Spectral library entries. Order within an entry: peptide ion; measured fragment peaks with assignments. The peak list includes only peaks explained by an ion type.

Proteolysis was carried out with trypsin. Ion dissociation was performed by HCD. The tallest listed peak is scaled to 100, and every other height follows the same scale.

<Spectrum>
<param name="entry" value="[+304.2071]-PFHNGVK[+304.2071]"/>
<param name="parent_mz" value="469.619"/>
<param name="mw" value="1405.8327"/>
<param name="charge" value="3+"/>
<mz>110.072 120.081 172.072 252.109 304.212 305.215 343.701 374.272 400.723 421.245 429.233 429.760 451.320 463.944 521.341 549.336 550.389 607.410 658.400 686.396 704.426 721.453</mz>
<intensity>100 3 3 3 1 20 8 2 7 1 9 1 29 1 25 52 4 12 3 3 4 8</intensity>
<label>"H immonium" "F immonium" "int NG" "int HN" "y3(2+)" "intact tag" "b3(2+)" "a1" "b4(2+)" "y5-NH3(2+)" "b5(2+)" "y5(2+)" "y1" "p-NH3(3+)" "a2" "b2" "y2" "y3" "a3" "b3" "y4-NH3" "y4"</label>
</Spectrum>
Certainty: highly likely

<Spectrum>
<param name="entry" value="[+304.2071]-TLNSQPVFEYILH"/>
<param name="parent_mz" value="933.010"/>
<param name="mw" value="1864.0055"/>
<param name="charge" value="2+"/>
<mz>101.071 110.072 120.081 136.076 156.077 169.134 197.129 216.098 249.124 249.160 251.150 265.118 269.161 277.118 277.155 293.113 305.215 344.197 378.268 382.245 406.200 406.262 440.182 473.240 501.336 519.347 545.310 553.265 608.309 633.389 636.304 692.428 702.410 720.422 749.389 820.485 821.418 830.470 831.458 848.480 945.532 1016.609 1017.537 1027.574 1044.602 1163.680 1191.674 1303.690 1320.713 1455.789 1483.777 1596.862</mz>
<intensity>2 35 9 12 95 16 13 3 2 3 8 2 34 13 2 2 8 10 2 6 1 11 7 21 11 11 4 2 4 18 8 2 3 15 4 11 2 14 5 100 4 4 3 2 21 1 5 2 15 2 8 3</intensity>
<label>"Q immonium" "H immonium" "F immonium" "Y immonium" "y1" "int PV-CO" "int PV" "int SQ" "int FE-CO" "int YI-CO" "y2-H2O" "int EY-CO" "y2" "int FE" "int YI" "int EY" "intact tag" "int PVF" "a1" "y3" "int EYI" "b1" "int FEY" "int PVFE" "b2-H2O" "b2" "y4" "int FEYI" "y10-NH3(2+)" "b3" "int PVFEY" "a4" "b4-H2O" "b4" "int PVFEYI" "a5" "y6" "b5-H2O" "b5-NH3" "b5" "b6" "a7" "y8" "b7-NH3" "b7" "a8" "b8" "b9-NH3" "b9" "a10" "b10" "b11"</label>
</Spectrum>
Certainty: almost certain

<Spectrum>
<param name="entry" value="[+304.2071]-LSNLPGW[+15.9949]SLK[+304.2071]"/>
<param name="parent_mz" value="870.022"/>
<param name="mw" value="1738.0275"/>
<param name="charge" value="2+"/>
<mz>201.124 202.082 211.144 228.134 305.214 390.303 418.298 444.189 451.320 487.321 505.331 557.271 564.404 591.378 601.364 619.374 651.436 704.463 732.458 853.510 861.508 886.533 910.531 989.569 1007.585 1088.606 1120.665 1175.640 1234.715 1270.717 1288.711 1321.737</mz>
<intensity>3 11 3 4 39 20 50 7 66 4 13 3 21 9 6 75 23 29 74 5 8 8 9 9 100 8 10 6 5 3 6 8</intensity>
<label>"int SL" "int SN" "int LP" "int NL" "intact tag" "a1" "b1" "int PGW[+15.9949]S" "y1" "b2-H2O" "b2" "int PGW[+15.9949]SL" "y2" "a3" "b3-H2O" "b3" "y3" "a4" "b4" "y4" "p-NH3(2+)" "b6" "y5" "y6-H2O" "y6" "b7" "y7" "b8" "y8" "b9-H2O" "b9" "y9"</label>
</Spectrum>
Certainty: highly likely

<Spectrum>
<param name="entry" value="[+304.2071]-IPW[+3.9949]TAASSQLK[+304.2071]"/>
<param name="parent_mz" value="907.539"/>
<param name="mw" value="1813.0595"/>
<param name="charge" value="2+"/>
<mz>288.134 305.215 371.172 389.182 390.304 418.299 451.320 460.219 531.257 564.404 618.289 675.435 689.886 692.463 698.892 705.427 779.495 806.473 849.509 866.527 877.511 898.535 937.565 948.547 1008.602 1035.584 1109.650 1122.611 1232.663 1250.674 1282.699 1299.727 1363.759 1378.767 1396.777</mz>
<intensity>6 30 2 4 47 100 31 2 4 17 2 2 1 6 2 3 11 3 1 14 3 1 10 3 7 2 8 1 1 2 2 1 2 4 36</intensity>
<label>"int PW[+3.9949]" "intact tag" "int PW[+3.9949]T-H2O" "int PW[+3.9949]T" "a1" "b1" "y1" "int PW[+3.9949]TA" "int PW[+3.9949]TAA" "y2" "int PW[+3.9949]TAAS" "y3-NH3" "y10-H2O(2+)" "y3" "y10(2+)" "b3" "y4" "b4" "y5-NH3" "y5" "b5" "p-H2O(2+)" "y6" "b6" "y7" "b7" "y8" "b8" "b9-H2O" "b9" "y9-NH3" "y9" "b10" "y10-H2O" "y10"</label>
</Spectrum>
Certainty: highly likely